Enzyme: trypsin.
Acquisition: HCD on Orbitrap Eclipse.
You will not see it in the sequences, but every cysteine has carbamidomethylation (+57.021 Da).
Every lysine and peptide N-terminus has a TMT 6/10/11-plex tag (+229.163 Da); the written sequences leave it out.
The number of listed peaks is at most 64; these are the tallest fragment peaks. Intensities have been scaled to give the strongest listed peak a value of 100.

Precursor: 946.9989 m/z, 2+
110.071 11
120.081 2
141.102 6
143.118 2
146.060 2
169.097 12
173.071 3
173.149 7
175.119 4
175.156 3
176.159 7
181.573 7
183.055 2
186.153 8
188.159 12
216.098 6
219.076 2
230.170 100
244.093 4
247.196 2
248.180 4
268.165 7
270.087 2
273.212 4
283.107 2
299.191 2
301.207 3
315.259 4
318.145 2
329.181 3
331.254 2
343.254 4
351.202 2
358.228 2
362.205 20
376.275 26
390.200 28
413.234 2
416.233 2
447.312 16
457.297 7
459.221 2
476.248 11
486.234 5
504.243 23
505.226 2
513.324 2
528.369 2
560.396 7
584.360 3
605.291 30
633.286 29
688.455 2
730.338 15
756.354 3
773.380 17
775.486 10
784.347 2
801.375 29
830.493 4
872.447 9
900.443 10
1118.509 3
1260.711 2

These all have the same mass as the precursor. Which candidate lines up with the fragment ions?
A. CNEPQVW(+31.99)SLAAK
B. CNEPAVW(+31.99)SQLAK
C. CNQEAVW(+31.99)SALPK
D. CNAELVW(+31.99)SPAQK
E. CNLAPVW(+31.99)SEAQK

Select B (CNEPAVW(+31.99)SQLAK). Matched b and y fragment ions: 7 for A, 13 for B, 3 for C, 3 for D and 3 for E.

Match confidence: 90%
Peak labels: 230.170 cleaved tag, 605.291 a3, 633.286 b3, 801.375 b5, 390.200 b1, 376.275 y1, 504.243 b2, 362.205 a1, 773.380 a5, 447.312 y2, 730.338 b4, 169.097 internal PA, 476.248 a2, 900.443 b6, 775.486 y5, 872.447 a6, 560.396 y3, 268.165 internal PAV, 141.102 internal PA-CO, 216.098 internal SQ, 486.234 b2-H2O, 244.093 internal NE, 1118.509 b7, 329.181 internal SQL, 318.145 internal VW(+31.99), 688.455 y4, 1260.711 y9, 784.347 b5-NH3